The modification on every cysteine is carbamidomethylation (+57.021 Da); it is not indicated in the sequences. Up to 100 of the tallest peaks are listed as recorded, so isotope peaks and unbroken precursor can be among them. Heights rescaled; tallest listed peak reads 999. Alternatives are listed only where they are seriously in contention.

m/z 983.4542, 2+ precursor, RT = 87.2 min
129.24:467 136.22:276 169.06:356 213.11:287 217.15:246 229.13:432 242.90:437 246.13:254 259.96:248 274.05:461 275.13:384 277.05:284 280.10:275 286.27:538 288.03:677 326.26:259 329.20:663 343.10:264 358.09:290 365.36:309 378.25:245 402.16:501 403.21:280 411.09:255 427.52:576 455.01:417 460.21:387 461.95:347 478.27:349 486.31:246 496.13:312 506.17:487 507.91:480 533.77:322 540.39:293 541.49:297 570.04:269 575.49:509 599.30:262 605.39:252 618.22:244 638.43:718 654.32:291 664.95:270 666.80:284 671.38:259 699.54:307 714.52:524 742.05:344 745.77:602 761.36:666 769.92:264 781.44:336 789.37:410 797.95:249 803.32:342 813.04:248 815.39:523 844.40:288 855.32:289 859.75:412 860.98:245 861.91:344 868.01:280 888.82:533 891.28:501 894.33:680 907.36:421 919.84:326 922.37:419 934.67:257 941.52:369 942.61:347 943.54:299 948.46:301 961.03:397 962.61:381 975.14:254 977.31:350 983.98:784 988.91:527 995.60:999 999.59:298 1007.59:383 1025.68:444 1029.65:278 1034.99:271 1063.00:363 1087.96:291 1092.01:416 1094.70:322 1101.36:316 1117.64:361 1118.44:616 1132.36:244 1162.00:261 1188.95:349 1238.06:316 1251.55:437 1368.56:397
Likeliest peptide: FETDADGIALATWDMPGR
Assignment confidence: 90%
Elemental formula: C86H128N22O29S
Theoretical neutral mass: 1964.8938 Da
Precursor mass error: +0.0 ppm
Matched intensity: 9%
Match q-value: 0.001
Matched peaks:
b(2)	277.05
y(3)	329.20
b(3)	378.25
y(4)	460.21
y(5)	575.49
y(6)	761.36
y(7)-H2O	844.40
y(10)	1117.64

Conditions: The sample comes from Methylorubrum extorquens PA1. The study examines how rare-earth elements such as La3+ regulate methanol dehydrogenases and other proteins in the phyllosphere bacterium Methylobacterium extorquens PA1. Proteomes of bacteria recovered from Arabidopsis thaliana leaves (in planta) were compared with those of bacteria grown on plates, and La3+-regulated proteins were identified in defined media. Sample details: strain: PA1; material: bacterial cells. Protease for the digest: trypsin. Fragment spectra were generated by HCD and measured on Orbitrap Fusion. Fragment masses are of low resolution, good to about 0.5 m/z.